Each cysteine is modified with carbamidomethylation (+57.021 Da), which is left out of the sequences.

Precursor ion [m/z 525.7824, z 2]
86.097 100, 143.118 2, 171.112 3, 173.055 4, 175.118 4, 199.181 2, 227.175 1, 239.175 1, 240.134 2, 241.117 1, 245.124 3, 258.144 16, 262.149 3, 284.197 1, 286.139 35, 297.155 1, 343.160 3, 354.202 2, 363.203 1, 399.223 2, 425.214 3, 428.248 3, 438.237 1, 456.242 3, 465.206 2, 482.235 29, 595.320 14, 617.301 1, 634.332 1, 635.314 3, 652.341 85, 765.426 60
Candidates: {"DGILGLGYSR": "99%"}
Formula: C46H75N13O15
Bonds covered: 8 of 9
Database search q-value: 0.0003
Protein's organism: Sordaria macrospora
Residues the ladder does not order: D1-G2
Peak labels:
* 86.097 = immonium L/I
* 143.118 = int. GI-CO
* 171.112 = int. GI
* 173.055 = b2
* 175.118 = y1
* 199.181 = int. IL-CO
* 227.175 = int. IL
* 245.124 = y2-NH3
* 258.144 = a3
* 262.149 = y2
* 284.197 = int. GIL
* 286.139 = b3
* 399.223 = b4
* 425.214 = y3
* 428.248 = a5
* 438.237 = b5-H2O
* 456.242 = b5
* 465.206 = y4-NH3
* 482.235 = y4
* 595.320 = y5
* 634.332 = y6-H2O
* 635.314 = y6-NH3
* 652.341 = y6
* 765.426 = y7

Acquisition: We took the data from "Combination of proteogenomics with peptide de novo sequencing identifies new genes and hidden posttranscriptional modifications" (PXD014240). This sample is of Sordaria macrospora origin. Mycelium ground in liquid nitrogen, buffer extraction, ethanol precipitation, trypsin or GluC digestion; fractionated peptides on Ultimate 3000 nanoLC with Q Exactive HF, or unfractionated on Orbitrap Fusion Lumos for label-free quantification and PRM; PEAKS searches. Sample conditions: strain: R19027 (wild type); genotype: wild type; genome: PRJNA391581; material: mycelium; time: 7 days; medium: BMM liquid medium; method: trypsin digestion, pH 8. Enzymatic digestion was performed using trypsin.